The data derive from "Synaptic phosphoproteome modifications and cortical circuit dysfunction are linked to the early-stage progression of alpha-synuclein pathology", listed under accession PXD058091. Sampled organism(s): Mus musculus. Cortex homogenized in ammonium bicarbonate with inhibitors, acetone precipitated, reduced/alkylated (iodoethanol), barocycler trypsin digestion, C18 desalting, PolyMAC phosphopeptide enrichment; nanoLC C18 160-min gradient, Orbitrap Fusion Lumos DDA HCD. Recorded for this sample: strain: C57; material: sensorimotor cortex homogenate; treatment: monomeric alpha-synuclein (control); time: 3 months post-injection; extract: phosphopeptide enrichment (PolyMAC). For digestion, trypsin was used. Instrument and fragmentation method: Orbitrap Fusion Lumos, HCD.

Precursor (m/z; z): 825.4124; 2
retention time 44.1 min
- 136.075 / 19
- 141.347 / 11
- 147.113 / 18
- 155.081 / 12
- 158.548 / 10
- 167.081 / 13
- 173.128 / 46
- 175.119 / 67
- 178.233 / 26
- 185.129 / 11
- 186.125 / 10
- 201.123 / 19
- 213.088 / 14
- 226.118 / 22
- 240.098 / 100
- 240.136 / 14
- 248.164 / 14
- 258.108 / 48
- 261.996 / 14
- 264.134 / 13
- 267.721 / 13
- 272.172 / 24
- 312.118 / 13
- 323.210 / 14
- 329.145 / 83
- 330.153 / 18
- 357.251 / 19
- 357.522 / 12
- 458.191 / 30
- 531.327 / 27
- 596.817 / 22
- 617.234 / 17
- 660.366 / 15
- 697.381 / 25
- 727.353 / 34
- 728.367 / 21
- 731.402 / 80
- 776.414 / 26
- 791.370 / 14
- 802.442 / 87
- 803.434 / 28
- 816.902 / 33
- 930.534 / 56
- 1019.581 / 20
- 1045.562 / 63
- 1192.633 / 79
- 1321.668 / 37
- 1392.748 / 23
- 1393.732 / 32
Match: [+42.0106]-SQAEFDKAAEEVKR
Probability: 0.99
Modified residues: acetylation on the N-terminus | Elemental formula: C70H112N20O26 | Calculated mass: 1648.8057 Da | Mass error: +2.8 ppm | Matched intensity: 57% | Species: Mus musculus | Neutral mass: 1648.810 Da | Order taken from the database: S1-Q2, E11-K13
Peaks accounted for:
175.119	y1
240.098	b2-H2O
258.108	b2
312.118	b3-NH3
329.145	b3
458.191	b4
531.327	y4
596.817	y10++
660.366	y5
731.402	y6
802.442	y7
816.902	p-NH3++
930.534	y8
1045.562	y9
1192.633	y10
1321.668	y11